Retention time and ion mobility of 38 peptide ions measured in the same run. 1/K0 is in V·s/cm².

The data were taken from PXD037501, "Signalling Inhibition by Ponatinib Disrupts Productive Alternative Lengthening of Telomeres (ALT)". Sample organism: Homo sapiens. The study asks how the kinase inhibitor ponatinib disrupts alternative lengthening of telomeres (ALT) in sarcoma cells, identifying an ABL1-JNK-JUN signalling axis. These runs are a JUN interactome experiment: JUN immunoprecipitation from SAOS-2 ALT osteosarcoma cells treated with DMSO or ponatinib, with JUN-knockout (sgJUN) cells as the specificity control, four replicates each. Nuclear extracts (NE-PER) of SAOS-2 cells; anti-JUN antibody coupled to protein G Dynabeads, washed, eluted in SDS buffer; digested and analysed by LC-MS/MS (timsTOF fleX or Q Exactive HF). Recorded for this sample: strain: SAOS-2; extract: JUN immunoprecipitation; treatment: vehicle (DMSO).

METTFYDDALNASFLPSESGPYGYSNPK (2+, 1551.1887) RT 79.8 min; 1/K0 = 1.368
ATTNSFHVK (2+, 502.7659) RT 10.4 min; 1/K0 = 0.808
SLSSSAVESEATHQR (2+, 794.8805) RT 20.0 min; 1/K0 = 1.058
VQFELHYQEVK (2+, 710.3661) RT 37.8 min; 1/K0 = 0.971
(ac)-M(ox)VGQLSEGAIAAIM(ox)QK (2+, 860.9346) RT 76.0 min; 1/K0 = 1.159
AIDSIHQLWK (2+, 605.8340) RT 40.3 min; 1/K0 = 0.879
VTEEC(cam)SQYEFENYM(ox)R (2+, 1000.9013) RT 36.1 min; 1/K0 = 1.069
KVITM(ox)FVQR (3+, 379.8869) RT 21.3 min; 1/K0 = 0.689
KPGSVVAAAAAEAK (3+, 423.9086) RT 19.4 min; 1/K0 = 0.738
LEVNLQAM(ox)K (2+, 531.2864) RT 28.2 min; 1/K0 = 0.848
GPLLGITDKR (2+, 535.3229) RT 26.4 min; 1/K0 = 0.855
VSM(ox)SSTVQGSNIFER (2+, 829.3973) RT 34.3 min; 1/K0 = 1.008
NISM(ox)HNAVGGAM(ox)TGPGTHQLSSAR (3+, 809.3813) RT 18.6 min; 1/K0 = 0.907
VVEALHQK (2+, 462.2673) RT 7.4 min; 1/K0 = 0.782
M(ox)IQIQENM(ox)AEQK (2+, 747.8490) RT 20.2 min; 1/K0 = 0.938
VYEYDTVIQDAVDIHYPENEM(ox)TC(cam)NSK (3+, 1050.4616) RT 72.5 min; 1/K0 = 1.005
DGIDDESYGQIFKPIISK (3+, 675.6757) RT 73.5 min; 1/K0 = 0.914
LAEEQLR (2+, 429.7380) RT 15.7 min; 1/K0 = 0.759
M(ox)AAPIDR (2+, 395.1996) RT 11.3 min; 1/K0 = 0.708
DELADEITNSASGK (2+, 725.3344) RT 40.9 min; 1/K0 = 0.938
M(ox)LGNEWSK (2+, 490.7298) RT 19.6 min; 1/K0 = 0.779
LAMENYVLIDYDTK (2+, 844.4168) RT 71.6 min; 1/K0 = 1.026
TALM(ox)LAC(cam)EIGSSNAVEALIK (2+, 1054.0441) RT 79.8 min; 1/K0 = 1.178
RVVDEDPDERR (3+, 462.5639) RT 10.2 min; 1/K0 = 0.738
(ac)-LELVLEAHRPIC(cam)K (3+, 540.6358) RT 50.9 min; 1/K0 = 0.768
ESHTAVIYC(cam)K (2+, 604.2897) RT 13.2 min; 1/K0 = 0.845
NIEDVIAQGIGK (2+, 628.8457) RT 62.5 min; 1/K0 = 0.888
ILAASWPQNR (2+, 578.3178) RT 36.1 min; 1/K0 = 0.856
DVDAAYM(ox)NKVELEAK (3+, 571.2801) RT 31.9 min; 1/K0 = 0.792
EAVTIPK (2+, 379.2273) RT 20.9 min; 1/K0 = 0.688
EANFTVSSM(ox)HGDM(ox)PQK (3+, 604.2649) RT 16.0 min; 1/K0 = 0.856
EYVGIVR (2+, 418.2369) RT 25.8 min; 1/K0 = 0.754
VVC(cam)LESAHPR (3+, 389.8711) RT 14.7 min; 1/K0 = 0.709
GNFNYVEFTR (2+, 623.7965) RT 46.7 min; 1/K0 = 0.879
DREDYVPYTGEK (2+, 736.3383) RT 25.0 min; 1/K0 = 0.936
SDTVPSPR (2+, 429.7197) RT 12.7 min; 1/K0 = 0.730
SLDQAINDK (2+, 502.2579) RT 18.9 min; 1/K0 = 0.791
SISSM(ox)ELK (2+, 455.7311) RT 14.1 min; 1/K0 = 0.759